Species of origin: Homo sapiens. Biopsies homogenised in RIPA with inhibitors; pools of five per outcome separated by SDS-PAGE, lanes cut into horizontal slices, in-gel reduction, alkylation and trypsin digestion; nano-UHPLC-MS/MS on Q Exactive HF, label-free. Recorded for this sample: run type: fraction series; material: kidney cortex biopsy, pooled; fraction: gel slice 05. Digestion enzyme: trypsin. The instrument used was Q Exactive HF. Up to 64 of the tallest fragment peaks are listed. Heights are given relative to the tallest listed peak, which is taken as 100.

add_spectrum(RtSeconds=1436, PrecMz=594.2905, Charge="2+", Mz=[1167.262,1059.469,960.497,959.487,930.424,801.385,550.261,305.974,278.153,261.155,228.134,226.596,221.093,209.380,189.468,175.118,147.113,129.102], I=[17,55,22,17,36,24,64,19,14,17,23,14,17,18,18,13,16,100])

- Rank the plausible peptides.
  1. KEEYQTAYR | 99%

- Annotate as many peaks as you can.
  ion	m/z
y(1)	175.118
y(6)	801.385
y(7)	930.424
y(8)	1059.469

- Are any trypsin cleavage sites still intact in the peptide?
  Yes; the enzyme missed 1, after K1.

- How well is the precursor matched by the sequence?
  Calc. m/z 594.2882, error +3.9 ppm.

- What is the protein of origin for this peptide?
  Intraflagellar transport protein 140 homolog (IFT140, Q96RY7), residues 1389 to 1397.

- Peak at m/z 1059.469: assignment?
  m/z 1059.469: y(8), the last 8 residues (EEYQTAYR), charge 1+.